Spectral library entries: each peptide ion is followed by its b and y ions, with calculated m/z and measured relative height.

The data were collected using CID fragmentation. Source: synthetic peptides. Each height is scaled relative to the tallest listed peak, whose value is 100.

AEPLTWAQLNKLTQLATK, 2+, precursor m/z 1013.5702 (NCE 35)
298.140 1 b3
319.198 2 y3
411.224 2 b4
432.282 6 y4
512.271 4 b5
560.340 3 y5
565.351 3 y10^2
626.838 3 b11^2
629.380 1 y11^2
661.388 10 y6
698.351 12 b6
757.938 9 y13^2
769.388 9 b7
774.472 13 y7
797.933 7 b14^2
808.462 5 y14^2
854.475 6 b15^2
865.004 5 y15^2
889.994 3 b16^2
897.446 19 b8
902.567 7 y8
913.530 100 y16^2
940.517 14 b17^2
1016.610 1 y9
1124.573 1 b10
1129.694 10 y10
1257.753 10 y11
1328.790 19 y12
1365.753 9 b12
1466.800 4 b13
1514.869 7 y13
1615.917 4 y14
1707.943 4 b15
1729.001 1 y15
1778.980 2 b16
1826.053 1 y16
1880.028 1 b17

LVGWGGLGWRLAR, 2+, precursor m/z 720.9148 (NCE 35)
213.160 4 b2
246.156 10 y2
270.181 7 b3
359.240 23 y3
436.267 5 y7^2
456.261 9 b4
464.777 9 y8^2
493.288 20 y9^2
513.282 11 b5
515.341 10 y4
570.303 17 b6
586.328 41 y10^2
598.340 9 b11^2
614.839 100 y11^2
633.859 7 b12^2
664.373 46 y12^2
683.388 27 b7
701.421 8 y5
740.409 5 b8
758.442 15 y6
871.526 10 y7
926.488 21 b9
928.548 12 y8
985.569 26 y9
1082.589 26 b10
1171.648 3 y10
1195.673 14 b11
1228.670 13 y11
1266.711 97 b12
1327.738 1 y12

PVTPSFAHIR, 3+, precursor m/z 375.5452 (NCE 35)
175.119 3 y1
197.128 16 b2
213.135 8 y3^2
248.653 7 y4^2
288.203 7 y2
298.176 8 b3
322.187 4 y5^2
365.703 12 y6^2
395.229 1 b4
414.230 38 y7^2
419.216 3 b8^2
425.262 17 y3
464.754 100 y8^2
475.758 1 b9^2
482.261 4 b5
496.299 12 y4
514.288 6 y9^2
629.329 5 b6
643.367 4 y5
700.366 1 b7
730.399 5 y6
827.452 3 y7
837.425 1 b8
928.500 1 y8

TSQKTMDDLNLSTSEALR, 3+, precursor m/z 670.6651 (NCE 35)
189.087 1 b2
223.124 1 b4^2
288.161 13 y5^2
288.203 13 y2
317.146 2 b3
338.685 2 y6^2
339.168 2 b6^2
359.240 16 y3
382.201 1 y7^2
438.743 5 y8^2
445.241 4 b4
454.195 4 b8^2
488.283 23 y4
495.764 6 y9^2
510.737 15 b9^2
546.288 3 b5
552.306 8 y10^2
567.758 30 b10^2
575.315 37 y5
624.300 99 b11^2
676.362 29 y6
677.329 13 b6
718.340 9 b13^2
732.854 1 y13^2
763.394 100 y7
783.377 1 y14^2
792.356 5 b7
826.378 12 b15^2
861.896 30 b16^2
876.479 20 y8
907.383 6 b8
911.454 5 y16^2
918.438 13 b17^2
954.970 2 y17^2
990.521 10 y9
1020.467 12 b9
1103.605 1 y10
1134.510 13 b10
1247.594 2 b11
1334.626 1 b12

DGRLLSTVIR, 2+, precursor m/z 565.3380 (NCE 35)
173.056 1 b2
175.119 2 y1
278.166 1 b5^2
288.179 1 y5^2
288.203 1 y2
321.682 1 b6^2
329.157 2 b3
372.206 1 b7^2
387.271 1 y3
401.263 1 y7^2
421.740 1 b8^2
442.241 1 b4
478.282 1 b9^2
479.314 1 y8^2
488.319 1 y4
507.825 100 y9^2
575.351 5 y5
642.357 1 b6
688.435 5 y6
743.405 1 b7
801.519 7 y7
842.473 6 b8
955.557 6 b9
957.620 1 y8

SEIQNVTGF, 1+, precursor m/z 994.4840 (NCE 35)
324.155 3 y3
330.166 2 b3
423.224 1 y4
458.225 3 b4
537.267 12 y5
572.267 10 b5
665.325 12 y6
671.336 100 b6
772.384 52 b7
778.409 12 y7
829.405 35 b8
907.452 1 y8

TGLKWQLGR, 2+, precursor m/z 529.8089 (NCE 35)
159.076 1 b2
175.119 1 y1
232.140 4 y2
237.145 1 y4^2
272.160 3 b3
330.185 1 y5^2
345.224 7 y3
394.232 23 y6^2
400.255 4 b4
414.242 1 b7^2
450.774 14 y7^2
473.283 24 y4
479.285 10 y8^2
586.335 10 b5
659.362 100 y5
714.393 3 b6
787.457 19 y6
827.477 4 b7
884.499 2 b8
900.541 1 y7
957.563 1 y8

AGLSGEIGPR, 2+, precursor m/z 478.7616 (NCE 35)
175.119 2 y1
242.150 14 b3
272.172 17 y2
286.164 1 y5^2
329.182 76 b4
329.193 76 y3
358.190 4 y7^2
386.203 4 b5
414.732 53 y8^2
442.277 30 y4
443.243 14 y9^2
515.246 12 b6
571.320 13 y5
628.330 100 b7
628.341 100 y6
685.352 13 b8
715.373 92 y7
782.404 1 b9
828.457 3 y8
885.479 2 y9

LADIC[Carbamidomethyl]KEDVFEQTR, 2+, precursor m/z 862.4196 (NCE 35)
276.167 2 y2
300.155 18 b3
404.225 17 y3
413.239 6 b4
415.707 1 b7^2
447.719 1 y7^2
473.221 1 b8^2
512.241 1 y8^2
522.755 1 b9^2
533.268 23 y4
573.270 13 b5
576.288 4 y9^2
596.289 1 b10^2
656.304 28 y10^2
680.336 59 y5
701.365 6 b6
712.846 58 y11^2
724.840 1 b12^2
770.359 37 y12^2
775.364 1 b13^2
779.405 64 y6
805.878 17 y13^2
830.408 29 b7
894.432 69 y7
945.435 35 b8
1023.474 100 y8
1044.503 21 b9
1151.569 62 y9
1191.571 14 b10
1311.600 53 y10
1320.614 12 b11
1424.684 1 y11
1448.673 4 b12
1539.711 1 y12
1549.720 3 b13
1610.748 1 y13

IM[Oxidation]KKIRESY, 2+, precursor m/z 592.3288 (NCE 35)
182.081 2 y1
259.162 1 b4^2
261.127 29 b2
269.113 3 y2
315.704 1 b5^2
389.222 13 b3
393.755 4 b6^2
398.156 2 y3
398.222 2 y6^2
458.276 26 b7^2
462.269 53 y7^2
501.792 62 b8^2
517.317 15 b4
535.787 100 y8^2
554.257 42 y4
630.401 11 b5
667.341 75 y5
786.502 9 b6
795.436 94 y6
915.544 3 b7
923.531 99 y7
1002.576 1 b8
1070.566 1 y8

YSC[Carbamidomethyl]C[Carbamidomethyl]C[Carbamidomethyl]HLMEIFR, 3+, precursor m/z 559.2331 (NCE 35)
175.119 1 y1
218.139 1 y3^2
251.103 8 b2
322.187 2 y2
348.181 1 y5^2
404.723 1 y6^2
411.133 3 b3
434.630 8 b6^2
435.271 8 y3
473.252 4 y7^2
491.172 4 b7^2
553.268 13 y8^2
564.314 5 y4
571.164 1 b4
621.214 5 b9^2
633.283 21 y9^2
677.756 1 b10^2
695.354 12 y5
713.298 100 y10^2
731.195 1 b5
751.290 1 b11^2
756.814 78 y11^2
808.439 4 y6
868.253 2 b6
945.497 1 y7
981.338 1 b7
1105.528 1 y8
1112.378 1 b8
1265.559 1 y9

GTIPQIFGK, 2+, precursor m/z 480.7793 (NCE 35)
147.113 1 y1
159.076 1 b2
204.134 2 y2
272.160 5 b3
296.676 1 y5^2
345.203 29 y6^2
351.203 4 y3
369.213 1 b4
401.745 26 y7^2
452.269 2 y8^2
464.287 2 y4
497.272 1 b5
592.345 2 y5
610.356 3 b6
689.398 100 y6
757.424 3 b7
802.482 5 y7
814.446 1 b8
903.530 1 y8